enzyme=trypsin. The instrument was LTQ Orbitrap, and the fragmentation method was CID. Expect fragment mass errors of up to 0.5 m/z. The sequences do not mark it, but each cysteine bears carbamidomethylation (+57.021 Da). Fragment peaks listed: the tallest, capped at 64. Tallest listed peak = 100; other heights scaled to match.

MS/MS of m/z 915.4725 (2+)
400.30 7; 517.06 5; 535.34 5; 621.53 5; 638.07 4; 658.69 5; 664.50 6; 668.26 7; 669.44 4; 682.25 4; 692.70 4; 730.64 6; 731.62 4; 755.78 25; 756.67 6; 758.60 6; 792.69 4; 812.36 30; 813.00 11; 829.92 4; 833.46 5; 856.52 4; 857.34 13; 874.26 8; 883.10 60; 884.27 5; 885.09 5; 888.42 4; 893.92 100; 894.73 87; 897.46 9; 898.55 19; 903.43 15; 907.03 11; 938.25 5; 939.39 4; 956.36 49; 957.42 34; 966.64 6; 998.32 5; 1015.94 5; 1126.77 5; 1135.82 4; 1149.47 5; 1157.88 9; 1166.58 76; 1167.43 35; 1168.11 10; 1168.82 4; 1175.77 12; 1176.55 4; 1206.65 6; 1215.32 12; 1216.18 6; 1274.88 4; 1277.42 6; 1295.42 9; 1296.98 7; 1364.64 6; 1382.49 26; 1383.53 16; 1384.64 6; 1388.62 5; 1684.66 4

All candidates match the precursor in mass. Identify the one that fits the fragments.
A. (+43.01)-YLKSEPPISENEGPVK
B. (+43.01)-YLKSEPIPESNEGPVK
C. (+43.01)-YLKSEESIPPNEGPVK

Result: B, (+43.01)-YLKSEPIPESNEGPVK. Matched b and y ions per candidate: 9 for A, 12 for B and 9 for C.

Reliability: high, 85%
Ion assignments: y11 (1166.58), y9 (956.36), y11 isotope (1167.43), y9 isotope (957.42), y15^2 (812.36), y13 (1382.49), y14^2 (755.78), y13 isotope (1383.53), b7-NH3 (857.34), y12 (1295.42), b7 (874.26), y4 (400.30), y12-H2O (1277.42), y13-H2O (1364.64), y9-H2O (938.25), y11-NH3 (1149.47), b4-H2O (517.06)